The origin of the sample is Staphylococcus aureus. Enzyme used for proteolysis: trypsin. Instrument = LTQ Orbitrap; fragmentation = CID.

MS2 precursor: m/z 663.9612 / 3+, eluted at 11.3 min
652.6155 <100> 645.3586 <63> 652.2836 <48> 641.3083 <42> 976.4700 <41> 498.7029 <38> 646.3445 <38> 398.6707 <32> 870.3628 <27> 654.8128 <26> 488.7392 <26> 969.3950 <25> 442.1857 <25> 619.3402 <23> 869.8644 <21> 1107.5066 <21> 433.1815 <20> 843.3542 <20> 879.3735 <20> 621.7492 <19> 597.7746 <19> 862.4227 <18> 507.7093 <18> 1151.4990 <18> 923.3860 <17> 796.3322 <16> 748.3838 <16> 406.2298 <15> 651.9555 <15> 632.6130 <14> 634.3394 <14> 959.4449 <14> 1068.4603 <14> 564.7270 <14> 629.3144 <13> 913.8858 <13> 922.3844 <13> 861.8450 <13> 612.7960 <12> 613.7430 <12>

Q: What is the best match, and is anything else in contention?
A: HSNQSNQSMNNNDLTASK [confident, 99%]

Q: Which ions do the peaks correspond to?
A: 976.47 y9 | 498.70 b9-H2O 2+ | 398.67 b7 2+ | 870.36 b16-NH3 2+ | 488.74 y9 2+ | 442.19 b8 2+ | 869.86 b16-H2O 2+ | 1107.51 y10 | 433.18 b8-H2O 2+ | 843.35 b15 2+ | 621.75 b11 2+ | 597.77 y11 2+ | 862.42 y8 | 507.71 b9 2+ | 796.33 b7 | 748.38 y7 | 406.23 y4 | 634.34 y6 | 959.44 y9-NH3 | 564.73 b10 2+ | 922.38 b17 2+

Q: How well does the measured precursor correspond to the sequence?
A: Calculated m/z 663.9608 implies an error of +0.6 ppm.